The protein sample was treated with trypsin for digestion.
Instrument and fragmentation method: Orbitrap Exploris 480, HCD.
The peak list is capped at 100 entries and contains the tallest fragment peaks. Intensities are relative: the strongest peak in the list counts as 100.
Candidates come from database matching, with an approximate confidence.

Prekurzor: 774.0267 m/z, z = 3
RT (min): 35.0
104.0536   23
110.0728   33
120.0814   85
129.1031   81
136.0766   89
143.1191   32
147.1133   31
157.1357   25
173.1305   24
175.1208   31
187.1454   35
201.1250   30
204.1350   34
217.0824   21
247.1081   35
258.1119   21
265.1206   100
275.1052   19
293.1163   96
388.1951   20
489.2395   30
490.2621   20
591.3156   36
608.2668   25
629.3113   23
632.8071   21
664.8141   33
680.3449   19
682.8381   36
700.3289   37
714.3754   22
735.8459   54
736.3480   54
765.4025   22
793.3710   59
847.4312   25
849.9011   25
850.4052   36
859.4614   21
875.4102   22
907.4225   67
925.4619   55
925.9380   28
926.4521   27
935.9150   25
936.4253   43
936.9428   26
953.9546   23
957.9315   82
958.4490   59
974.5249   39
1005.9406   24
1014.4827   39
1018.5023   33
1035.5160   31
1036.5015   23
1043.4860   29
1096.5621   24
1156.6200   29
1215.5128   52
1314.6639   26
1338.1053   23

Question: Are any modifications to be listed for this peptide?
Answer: Yes. Present: oxidation on M19.

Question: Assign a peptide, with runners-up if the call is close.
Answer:
  EYLTDLDAAIGDADHGINM(ox)NR	99%

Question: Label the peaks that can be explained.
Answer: 265.1206 -> a2; 293.1163 -> b2; 136.0766 -> Imm-Y; 957.9315 -> y18^2+; 907.4225 -> y17^2+; 793.3710 -> y15^2+; 735.8459 -> y14^2+; 736.3480 -> y14^2+ M+1; 1215.5128 -> y11; 1014.4827 -> y19^2+; 700.3289 -> y13^2+; 850.4052 -> y16^2+ M+1; 664.8141 -> y12^2+; 110.0728 -> Imm-H; 175.1208 -> y1; 489.2395 -> b4-18; 1043.4860 -> y9; 925.9380 -> y18-64^2+; 849.9011 -> y16^2+; 608.2668 -> y11^2+; 104.0536 -> Imm-M; 258.1119 -> int DAA; 632.8071 -> y12-64^2+; 388.1951 -> b3-18; 275.1052 -> b2-18

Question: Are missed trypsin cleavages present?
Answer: No, none.